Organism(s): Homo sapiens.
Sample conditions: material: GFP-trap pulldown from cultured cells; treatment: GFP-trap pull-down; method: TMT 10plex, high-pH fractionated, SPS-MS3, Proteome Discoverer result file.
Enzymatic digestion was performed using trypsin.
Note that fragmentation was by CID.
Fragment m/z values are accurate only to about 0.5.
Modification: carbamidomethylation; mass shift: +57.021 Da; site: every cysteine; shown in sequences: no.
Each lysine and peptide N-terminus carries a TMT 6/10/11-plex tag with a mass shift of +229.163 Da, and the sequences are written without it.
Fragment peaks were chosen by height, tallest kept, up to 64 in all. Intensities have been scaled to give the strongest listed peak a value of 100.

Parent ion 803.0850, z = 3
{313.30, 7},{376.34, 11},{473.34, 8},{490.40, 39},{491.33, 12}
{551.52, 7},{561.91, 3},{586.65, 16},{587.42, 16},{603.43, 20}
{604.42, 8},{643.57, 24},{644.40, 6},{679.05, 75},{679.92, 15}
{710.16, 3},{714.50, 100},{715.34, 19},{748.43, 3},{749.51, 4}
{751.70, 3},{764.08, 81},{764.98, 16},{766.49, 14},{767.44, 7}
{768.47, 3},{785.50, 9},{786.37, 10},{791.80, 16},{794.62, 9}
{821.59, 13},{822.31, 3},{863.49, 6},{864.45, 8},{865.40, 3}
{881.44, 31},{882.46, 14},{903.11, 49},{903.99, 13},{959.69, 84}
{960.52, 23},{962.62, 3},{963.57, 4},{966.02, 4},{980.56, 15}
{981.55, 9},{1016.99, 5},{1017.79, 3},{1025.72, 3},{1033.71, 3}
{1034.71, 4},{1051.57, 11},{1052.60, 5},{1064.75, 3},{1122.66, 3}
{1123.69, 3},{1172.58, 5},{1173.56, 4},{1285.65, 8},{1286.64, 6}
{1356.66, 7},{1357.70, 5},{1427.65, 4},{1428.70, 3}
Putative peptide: DDPDTEQAALAAVDYINK (near certain)
PTMs: only the fixed ones; Chemical formula: C99[13C]8H169N23[15N]2O37; Calculated monoisotopic mass: 2406.2320 Da; Precursor error: +0.5 ppm; Share of listed intensity explained: 78%; Protein match: Alpha-2-HS-glycoprotein (AHSG, P12763); Measured neutral mass: 2406.233 Da
Peak annotations: 376.34 -> y1, 473.34 -> y2-NH3, 490.40 -> y2, 491.33 -> y2 iso1, 561.91 -> y8^2+, 586.65 -> b9^2+, 603.43 -> y3, 604.42 -> y3 iso1, 643.57 -> b10^2+, 679.05 -> b11^2+, 714.50 -> b12^2+, 748.43 -> y4-H2O, 749.51 -> y4-NH3, 764.08 -> b13^2+, 766.49 -> y4, 767.44 -> y4 iso1, 821.59 -> b14^2+, 863.49 -> y5-H2O, 864.45 -> y5-NH3, 865.40 -> y5-NH3 iso1, 881.44 -> y5, 882.46 -> y5 iso1, 903.11 -> b15^2+, 959.69 -> b16^2+, 962.62 -> y6-H2O, 963.57 -> y6-NH3, 980.56 -> y6, 981.55 -> y6 iso1, 1051.57 -> y7, 1052.60 -> y7 iso1, 1122.66 -> y8, 1123.69 -> y8 iso1, 1172.58 -> b9, 1173.56 -> b9 iso1, 1285.65 -> b10, 1286.64 -> b10 iso1, 1356.66 -> b11, 1357.70 -> b11 iso1, 1427.65 -> b12, 1428.70 -> b12 iso1